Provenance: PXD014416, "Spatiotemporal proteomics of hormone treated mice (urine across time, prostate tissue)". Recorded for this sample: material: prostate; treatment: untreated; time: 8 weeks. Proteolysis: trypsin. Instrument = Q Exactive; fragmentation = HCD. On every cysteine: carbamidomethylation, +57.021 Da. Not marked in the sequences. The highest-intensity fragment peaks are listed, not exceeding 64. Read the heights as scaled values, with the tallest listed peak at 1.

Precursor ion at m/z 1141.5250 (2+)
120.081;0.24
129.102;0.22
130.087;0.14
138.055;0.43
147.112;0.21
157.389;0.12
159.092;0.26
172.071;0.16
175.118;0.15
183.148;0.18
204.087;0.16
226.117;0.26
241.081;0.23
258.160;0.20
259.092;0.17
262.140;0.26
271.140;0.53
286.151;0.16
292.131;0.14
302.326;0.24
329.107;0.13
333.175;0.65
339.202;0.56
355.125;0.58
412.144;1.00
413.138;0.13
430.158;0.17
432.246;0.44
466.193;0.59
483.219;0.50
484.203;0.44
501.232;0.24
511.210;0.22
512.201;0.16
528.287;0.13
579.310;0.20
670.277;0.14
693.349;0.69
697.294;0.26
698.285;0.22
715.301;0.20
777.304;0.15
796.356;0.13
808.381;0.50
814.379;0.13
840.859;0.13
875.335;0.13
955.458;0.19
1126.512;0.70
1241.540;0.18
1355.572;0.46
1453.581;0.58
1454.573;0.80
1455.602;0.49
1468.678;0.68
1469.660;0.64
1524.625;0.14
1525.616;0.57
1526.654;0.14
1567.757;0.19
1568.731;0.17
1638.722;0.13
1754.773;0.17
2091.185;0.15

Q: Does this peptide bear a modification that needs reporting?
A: The answer is no.

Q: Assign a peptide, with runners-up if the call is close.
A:
1. EENGVWVLNDGNFDNFVADK (prob. 99%)

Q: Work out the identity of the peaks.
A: immonium F 120.081 | y1-H2O 129.102 | y1-NH3 130.087 | y1 147.112 | immonium W 159.092 | int NG 172.071 | b2-H2O 241.081 | b2 259.092 | y2 262.140 | int NGV 271.140 | y3 333.175 | b3-H2O 355.125 | b4-H2O 412.144 | b4-NH3 413.138 | b4 430.158 | y4 432.246 | b5-H2O 511.210 | b5-NH3 512.201 | y5 579.310 | y6 693.349 | b6-H2O 697.294 | b6-NH3 698.285 | b6 715.301 | b7-H2O 796.356 | y7 808.381 | b7 814.379 | y8 955.458 | y10 1126.512 | y11 1241.540 | y12 1355.572 | y13 1468.678 | y14 1567.757